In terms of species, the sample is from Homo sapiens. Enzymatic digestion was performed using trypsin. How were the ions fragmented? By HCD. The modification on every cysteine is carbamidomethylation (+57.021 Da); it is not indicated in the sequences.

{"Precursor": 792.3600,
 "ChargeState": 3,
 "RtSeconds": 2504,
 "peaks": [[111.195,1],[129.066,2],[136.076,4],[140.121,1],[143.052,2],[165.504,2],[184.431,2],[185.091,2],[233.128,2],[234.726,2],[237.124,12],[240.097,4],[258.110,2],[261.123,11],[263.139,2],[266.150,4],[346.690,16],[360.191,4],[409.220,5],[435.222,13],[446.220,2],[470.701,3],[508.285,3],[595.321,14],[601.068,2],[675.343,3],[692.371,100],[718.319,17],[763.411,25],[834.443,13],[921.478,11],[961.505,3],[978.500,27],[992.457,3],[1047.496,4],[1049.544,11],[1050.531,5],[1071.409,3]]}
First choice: TYQVMRECEQ[Deamidated]AGSAAPSVFSR
Estimated confidence: outside chance
Alternative assignments: TYQ[Deamidated]VMRECEQAGSAAPSVFSR (outside chance); TYQVMR[Deamidated]ECEQAGSAAPSVFSR (outside chance); TYQVMRECEQAGSAAPSVFSR picked at isotope +1 (outside chance)
Neutral mass: 2374.058 Da
Identified fragments (best match):
129.066	internal AG
136.076	immonium Y
185.091	internal PS
237.124	a2
258.110	internal Q[Deamidated]AG
346.690	y6++
409.220	y3
508.285	y4
595.321	y5
675.343	y6-NH3
692.371	y6
763.411	y7
834.443	y8
921.478	y9
978.500	y10
1049.544	y11